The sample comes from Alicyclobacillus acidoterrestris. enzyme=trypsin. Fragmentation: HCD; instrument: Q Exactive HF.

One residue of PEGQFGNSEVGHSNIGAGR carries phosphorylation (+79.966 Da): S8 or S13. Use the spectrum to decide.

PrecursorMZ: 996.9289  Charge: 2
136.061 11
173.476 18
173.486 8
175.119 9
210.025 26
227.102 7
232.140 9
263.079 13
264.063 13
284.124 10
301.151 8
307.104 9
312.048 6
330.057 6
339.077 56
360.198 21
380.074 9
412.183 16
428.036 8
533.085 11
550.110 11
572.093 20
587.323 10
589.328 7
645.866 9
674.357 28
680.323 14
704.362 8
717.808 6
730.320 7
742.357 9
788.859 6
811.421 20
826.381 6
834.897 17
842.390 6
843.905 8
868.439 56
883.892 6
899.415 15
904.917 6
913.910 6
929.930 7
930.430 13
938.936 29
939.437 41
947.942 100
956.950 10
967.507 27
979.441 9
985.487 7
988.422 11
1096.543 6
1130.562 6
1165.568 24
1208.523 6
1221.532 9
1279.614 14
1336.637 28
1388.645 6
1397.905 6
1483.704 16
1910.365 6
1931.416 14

There is a fit between y(7) at 674.357, y(9) at 868.439 and y(10) at 967.507 and S8, and none between y(7) at 674.357, y(9) at 868.439 and y(10) at 967.507 and S13. The modification sits at S8, so the peptide is PEGQFGNS(ph)EVGHSNIGAGR.

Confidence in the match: 99%
Interpreted peaks: 947.942 [parent-H3PO4^2]; 868.439 [y(9)]; 674.357 [y(7)]; 1336.637 [y(14)-H3PO4]; 967.507 [y(10)]; 1165.568 [y(12)-H3PO4]; 360.198 [y(4)]; 811.421 [y(8)]; 834.897 [y(17)-H3PO4^2]; 412.183 [b(4)]; 1483.704 [y(15)-H3PO4]; 899.415 [y(18)-H3PO4^2]; 1279.614 [y(13)-H3PO4]; 988.422 [parent-NH3^2]; 284.124 [b(3)]; 587.323 [y(6)]; 175.119 [y(1)]; 1221.532 [b(12)-H3PO4]; 742.357 [y(15)-H3PO4^2]; 232.140 [y(2)]; 730.320 [b(7)]; 227.102 [b(2)]; 883.892 [y(17)^2]; 717.808 [y(14)^2]; 1096.543 [y(11)]